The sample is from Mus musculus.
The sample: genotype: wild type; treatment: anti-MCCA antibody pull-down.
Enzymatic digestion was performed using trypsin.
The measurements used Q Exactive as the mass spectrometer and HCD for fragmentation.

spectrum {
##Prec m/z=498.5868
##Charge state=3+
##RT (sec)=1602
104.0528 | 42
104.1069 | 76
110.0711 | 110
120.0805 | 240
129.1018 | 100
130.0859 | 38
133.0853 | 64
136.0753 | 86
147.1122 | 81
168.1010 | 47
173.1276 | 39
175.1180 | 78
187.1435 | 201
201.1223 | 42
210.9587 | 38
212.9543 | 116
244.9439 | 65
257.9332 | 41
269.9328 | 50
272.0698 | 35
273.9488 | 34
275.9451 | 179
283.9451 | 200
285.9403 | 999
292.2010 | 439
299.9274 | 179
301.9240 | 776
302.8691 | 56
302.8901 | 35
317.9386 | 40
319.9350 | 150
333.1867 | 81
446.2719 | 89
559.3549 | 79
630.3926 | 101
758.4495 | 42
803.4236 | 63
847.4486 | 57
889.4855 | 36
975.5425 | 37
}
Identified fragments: immonium M (104.0528), a(2) (173.1276), y(1) (175.1180), b(2) (201.1223), y(3) (333.1867), y(4) (446.2719), y(5) (559.3549), y(6) (630.3926), y(7) (758.4495), y(8) (889.4855)
Top candidate: ISADAM(+15.99)MQALLGTR
Match confidence: leaning, 75%
Alternative assignments: ISADAMM(+15.99)QALLGTR [doubtful, 15%]
Protein: Troponin I, cardiac muscle (Tnni3, P48787)
Residues: 150-163
Organism: Mus musculus
Observed mass: 1492.739 Da